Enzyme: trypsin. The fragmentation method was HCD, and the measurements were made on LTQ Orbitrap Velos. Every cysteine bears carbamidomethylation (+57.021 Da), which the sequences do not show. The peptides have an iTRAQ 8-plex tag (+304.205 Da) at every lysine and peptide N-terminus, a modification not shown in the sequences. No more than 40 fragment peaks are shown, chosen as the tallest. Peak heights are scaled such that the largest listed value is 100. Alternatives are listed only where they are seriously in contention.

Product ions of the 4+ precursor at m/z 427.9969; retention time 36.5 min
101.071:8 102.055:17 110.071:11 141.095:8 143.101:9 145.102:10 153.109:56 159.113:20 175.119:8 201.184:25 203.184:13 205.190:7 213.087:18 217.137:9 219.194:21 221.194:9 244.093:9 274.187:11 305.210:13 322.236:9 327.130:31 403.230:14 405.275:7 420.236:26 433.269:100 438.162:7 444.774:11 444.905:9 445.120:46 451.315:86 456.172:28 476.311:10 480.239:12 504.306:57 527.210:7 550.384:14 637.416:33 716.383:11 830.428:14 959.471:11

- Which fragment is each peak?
  451.32 -> y1; 550.38 -> y2; 637.42 -> y3; 433.27 -> b1; 504.31 -> b2; 716.38 -> b4; 830.43 -> b5; 959.47 -> b6; 405.28 -> a1; 476.31 -> a2; 213.09 -> internal PD; 244.09 -> internal NE; 327.13 -> internal PDN; 456.17 -> internal PDNE; 101.07 -> Q immonium; 102.06 -> E immonium; 305.21 -> tag ion

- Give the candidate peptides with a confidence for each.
  QAPDNEISVK
How sure: very strong, 99%

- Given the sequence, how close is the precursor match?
  The calculated m/z is 427.9977, so the error is -1.9 ppm.

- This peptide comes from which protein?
  Cell growth-regulating nucleolar protein (Lyar, Q6AYK5, Rattus norvegicus), residues 328 to 337.